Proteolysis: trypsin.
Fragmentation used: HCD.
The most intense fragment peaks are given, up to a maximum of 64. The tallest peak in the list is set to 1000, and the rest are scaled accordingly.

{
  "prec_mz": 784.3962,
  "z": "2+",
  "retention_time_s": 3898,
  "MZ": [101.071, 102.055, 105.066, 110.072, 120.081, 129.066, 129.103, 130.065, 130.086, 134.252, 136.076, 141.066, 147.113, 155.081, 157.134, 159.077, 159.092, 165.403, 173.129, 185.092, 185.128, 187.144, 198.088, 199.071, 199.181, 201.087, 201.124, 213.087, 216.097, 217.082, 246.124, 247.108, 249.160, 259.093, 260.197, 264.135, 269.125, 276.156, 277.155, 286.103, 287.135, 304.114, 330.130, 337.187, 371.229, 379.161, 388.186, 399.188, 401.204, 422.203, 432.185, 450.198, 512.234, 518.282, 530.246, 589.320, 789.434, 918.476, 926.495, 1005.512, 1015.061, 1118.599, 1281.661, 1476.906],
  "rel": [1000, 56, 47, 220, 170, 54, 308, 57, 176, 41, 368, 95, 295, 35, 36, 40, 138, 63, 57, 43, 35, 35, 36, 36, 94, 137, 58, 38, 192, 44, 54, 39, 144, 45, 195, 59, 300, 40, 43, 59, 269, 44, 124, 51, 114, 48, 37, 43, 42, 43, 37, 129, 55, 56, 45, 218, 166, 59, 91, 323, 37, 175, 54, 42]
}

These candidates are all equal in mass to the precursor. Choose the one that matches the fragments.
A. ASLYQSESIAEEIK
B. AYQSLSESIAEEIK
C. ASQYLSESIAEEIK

Candidate C: ASQYLSESIAEEIK. Tally of matched b and y ions: 8 for A, 9 for B and 12 for C.

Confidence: 99%
Identified fragments:
147.11 y1+ +K
260.20 y2+ +I
518.28 y4+ +EE
589.32 y5+ +A
789.43 y7+ +SI
918.48 y8+ +E
1005.51 y9+ +S
1118.60 y10+ +L
1281.66 y11+ +Y
159.08 b2+ +AS
287.14 b3+ +Q
450.20 b4+ +Y
129.10 y1-H2O+
130.09 y1-NH3+
371.23 y3-H2O+
141.07 b2-H2O+
269.13 b3-H2O+
432.19 b4-H2O+
422.20 a4+
157.13 internal IA-CO
173.13 internal LS-CO
185.13 internal IA
198.09 internal SQ-H2O
199.07 internal SE-H2O
201.09 internal AE
201.12 internal LS
216.10 internal SQ
217.08 internal SE
249.16 internal YL-CO
259.09 internal EE
277.16 internal YL
286.10 internal SES-H2O
304.11 internal SES
330.13 internal AEE
379.16 internal SQY
401.20 internal ESIA
101.07 immonium Q
102.06 immonium E
136.08 immonium Y